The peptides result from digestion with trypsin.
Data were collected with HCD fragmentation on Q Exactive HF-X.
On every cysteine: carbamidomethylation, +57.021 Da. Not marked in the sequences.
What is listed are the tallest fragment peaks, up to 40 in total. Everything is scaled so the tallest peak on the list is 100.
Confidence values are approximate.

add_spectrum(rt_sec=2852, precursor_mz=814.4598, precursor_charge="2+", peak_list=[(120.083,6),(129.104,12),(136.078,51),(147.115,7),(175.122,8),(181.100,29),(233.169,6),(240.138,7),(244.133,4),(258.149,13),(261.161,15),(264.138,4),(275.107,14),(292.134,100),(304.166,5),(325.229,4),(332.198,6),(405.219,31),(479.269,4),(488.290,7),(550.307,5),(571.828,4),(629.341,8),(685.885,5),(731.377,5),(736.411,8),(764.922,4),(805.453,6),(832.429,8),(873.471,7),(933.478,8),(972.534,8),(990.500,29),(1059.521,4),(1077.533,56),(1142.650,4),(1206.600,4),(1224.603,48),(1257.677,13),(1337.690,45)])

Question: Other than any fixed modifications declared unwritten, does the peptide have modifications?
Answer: Yes: deamidation on N5.

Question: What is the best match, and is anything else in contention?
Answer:
  VGTLN(deam)GIVHSVAFANK (99%)

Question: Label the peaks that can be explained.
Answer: imm. F = 120.083; a2 = 129.104; y1 = 147.115; b3-H2O = 240.138; y2-NH3 = 244.133; b3 = 258.149; y2 = 261.161; y3 = 332.198; internal SVAF = 405.219; y4 = 479.269; y5 = 550.307; y11²⁺ = 571.828; y12²⁺ = 629.341; y13²⁺ = 685.885; y7 = 736.411; y15²⁺ = 764.922; prec-H2O²⁺ = 805.453; y8 = 873.471; y9 = 972.534; y11 = 1142.650; y12 = 1257.677

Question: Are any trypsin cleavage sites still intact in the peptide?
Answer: Zero missed sites.